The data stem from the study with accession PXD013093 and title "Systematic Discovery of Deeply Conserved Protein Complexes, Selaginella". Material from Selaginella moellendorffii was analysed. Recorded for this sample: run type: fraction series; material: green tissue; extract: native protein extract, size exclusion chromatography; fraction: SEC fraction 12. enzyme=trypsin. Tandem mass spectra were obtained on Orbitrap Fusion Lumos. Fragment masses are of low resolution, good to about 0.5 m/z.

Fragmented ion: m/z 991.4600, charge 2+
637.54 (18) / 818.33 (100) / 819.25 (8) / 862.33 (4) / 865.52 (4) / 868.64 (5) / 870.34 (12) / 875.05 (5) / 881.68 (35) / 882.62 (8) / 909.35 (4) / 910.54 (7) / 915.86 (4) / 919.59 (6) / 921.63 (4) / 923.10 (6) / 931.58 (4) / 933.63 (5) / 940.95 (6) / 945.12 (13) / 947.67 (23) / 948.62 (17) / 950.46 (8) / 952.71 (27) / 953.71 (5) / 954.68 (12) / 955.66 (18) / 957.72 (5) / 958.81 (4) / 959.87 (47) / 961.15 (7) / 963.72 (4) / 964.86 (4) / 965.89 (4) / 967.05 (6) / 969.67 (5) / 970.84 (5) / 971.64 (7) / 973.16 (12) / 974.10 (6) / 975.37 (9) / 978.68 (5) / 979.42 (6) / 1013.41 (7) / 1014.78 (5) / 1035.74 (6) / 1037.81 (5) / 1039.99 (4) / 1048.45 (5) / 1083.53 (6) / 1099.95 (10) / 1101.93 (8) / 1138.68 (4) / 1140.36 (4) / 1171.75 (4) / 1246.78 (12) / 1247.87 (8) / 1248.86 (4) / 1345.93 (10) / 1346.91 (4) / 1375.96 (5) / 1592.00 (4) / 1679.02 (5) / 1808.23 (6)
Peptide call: SGVFSEEFM[Oxidation]APFPHVER [high]
Precursor mass error: +0.7 ppm
Matched intensity: 26%
Bond coverage: 9 of 16
Neutral mass: 1980.905 Da
Ion assignments: y5 (637.54), y7 (881.68), y8 (952.71), y10 (1246.78), y11 (1375.96), y13 (1592.00), y14^2 (870.34), y15^2 (919.59), b12 (1345.93), b15 (1679.02), b8-H2O (865.52), y7 iso1 (882.62), y8 iso1 (953.71), y10 iso1 (1247.87), b12 iso1 (1346.91)